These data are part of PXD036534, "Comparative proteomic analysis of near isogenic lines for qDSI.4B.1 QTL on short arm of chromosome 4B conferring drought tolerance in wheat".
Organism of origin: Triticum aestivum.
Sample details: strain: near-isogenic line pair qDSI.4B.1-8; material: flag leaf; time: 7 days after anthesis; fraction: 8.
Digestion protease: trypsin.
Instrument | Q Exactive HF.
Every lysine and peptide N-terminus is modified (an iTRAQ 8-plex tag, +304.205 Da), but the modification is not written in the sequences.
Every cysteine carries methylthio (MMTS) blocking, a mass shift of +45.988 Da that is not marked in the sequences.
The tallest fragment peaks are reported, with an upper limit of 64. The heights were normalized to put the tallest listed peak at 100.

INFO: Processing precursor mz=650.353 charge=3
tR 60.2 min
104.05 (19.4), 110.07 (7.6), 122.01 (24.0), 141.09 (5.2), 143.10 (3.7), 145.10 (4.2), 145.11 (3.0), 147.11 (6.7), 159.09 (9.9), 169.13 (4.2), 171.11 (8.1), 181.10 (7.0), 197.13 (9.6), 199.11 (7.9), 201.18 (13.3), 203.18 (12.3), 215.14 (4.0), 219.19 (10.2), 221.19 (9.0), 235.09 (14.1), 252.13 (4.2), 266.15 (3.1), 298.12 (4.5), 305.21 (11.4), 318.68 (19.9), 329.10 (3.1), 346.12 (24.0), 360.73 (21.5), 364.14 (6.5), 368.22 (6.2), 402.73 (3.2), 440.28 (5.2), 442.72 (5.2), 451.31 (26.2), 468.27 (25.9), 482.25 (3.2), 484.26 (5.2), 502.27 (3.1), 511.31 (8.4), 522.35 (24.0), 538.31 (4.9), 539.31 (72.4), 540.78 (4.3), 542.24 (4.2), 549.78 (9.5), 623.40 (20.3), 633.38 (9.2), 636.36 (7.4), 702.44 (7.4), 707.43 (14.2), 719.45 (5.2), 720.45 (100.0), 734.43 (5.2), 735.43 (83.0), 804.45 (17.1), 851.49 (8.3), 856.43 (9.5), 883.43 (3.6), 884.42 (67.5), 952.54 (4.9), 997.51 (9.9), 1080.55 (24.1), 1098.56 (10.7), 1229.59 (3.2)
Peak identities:
m/z 451.31: y(1)+
m/z 522.35: y(2)+
m/z 623.40: y(3)+
m/z 720.45: y(4)+
m/z 360.73: y(4)++
m/z 851.49: y(5)+
m/z 952.54: y(6)+
m/z 468.27: b(1)+
m/z 539.31: b(2)+
m/z 636.36: b(3)+
m/z 735.43: b(4)+
m/z 884.42: b(5)+
m/z 997.51: b(6)+
m/z 1098.56: b(7)+
m/z 1229.59: b(8)+
m/z 702.44: y(4)-H2O+
m/z 1080.55: b(7)-H2O+
m/z 440.28: a(1)+
m/z 511.31: a(2)+
m/z 707.43: a(4)+
m/z 856.43: a(5)+
m/z 169.13: int(PV-CO)
m/z 171.11: int(PT-CO)
m/z 181.10: int(PT-H2O)
m/z 197.13: int(PV)
m/z 199.11: int(PT)
m/z 215.14: int(IT)
m/z 346.12: int(PVC)
m/z 364.14: int(CIT)
m/z 104.05: immonium M
m/z 305.21: cleaved tag
Possible peptides:
* YAPVCITMPTAK, 0.99
Modifications: only the fixed ones | Formula: C73[13C]14H145N19[15N]2O22S3 | Explained intensity: 73% | Bond coverage: 11 of 11 | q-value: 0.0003